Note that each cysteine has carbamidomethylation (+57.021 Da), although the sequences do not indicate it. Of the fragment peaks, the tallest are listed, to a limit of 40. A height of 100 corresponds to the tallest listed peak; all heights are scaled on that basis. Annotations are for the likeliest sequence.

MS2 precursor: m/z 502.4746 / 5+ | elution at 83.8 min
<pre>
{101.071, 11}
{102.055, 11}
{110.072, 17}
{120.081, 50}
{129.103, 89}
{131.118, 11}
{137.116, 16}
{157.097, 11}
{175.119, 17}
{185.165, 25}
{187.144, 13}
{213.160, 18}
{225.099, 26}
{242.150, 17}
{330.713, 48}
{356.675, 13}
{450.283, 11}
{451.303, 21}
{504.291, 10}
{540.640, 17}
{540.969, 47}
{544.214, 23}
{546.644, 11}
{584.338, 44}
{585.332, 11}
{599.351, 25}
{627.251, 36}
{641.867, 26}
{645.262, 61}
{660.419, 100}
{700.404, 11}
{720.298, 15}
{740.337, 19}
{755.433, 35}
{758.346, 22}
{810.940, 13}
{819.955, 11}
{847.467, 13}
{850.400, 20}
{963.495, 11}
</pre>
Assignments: 175.12 -> y1; 450.28 -> y3; 660.42 -> y5; 330.71 -> y5(2+); 451.30 -> y7(2+); 641.87 -> y10(2+); 755.43 -> y12(2+); 546.64 -> y13(3+); 584.34 -> y14(3+); 225.10 -> b2; 544.21 -> b5; 645.26 -> b6; 758.35 -> b7; 810.94 -> y13-NH3(2+); 627.25 -> b6-H2O; 740.34 -> b7-H2O; 242.15 -> int(LQ); 101.07 -> imm Q; 102.06 -> imm E; 110.07 -> imm H; 120.08 -> imm F
Leading candidate: SHGFDTLLQNLHEDLKPLFKR
Confidence: 99%
Mass error: +3.2 ppm
Bonds covered: 11 of 20
Protein match: Tumor necrosis factor alpha-induced protein 2 (TNFAIP2, Q03169)
Organism: Homo sapiens
Observed mass: 2507.337 Da
Order not fixed by the main ion series: S1-H2, G3-D5, N10-L11, H12-D14, L15-K16, P17-L18, F19-K20

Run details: The biological source of the sample is Homo sapiens. Sample conditions: extract: whole proteome; method: triplex SILAC (light/medium/heavy), basic reversed-phase fractionation, Q Exactive; silac mix: light DMSO, medium lenalidomide 1 uM, heavy lenalidomide 10 uM; fraction: 10. Peptides were generated by digestion with trypsin. Precursors were fragmented using HCD.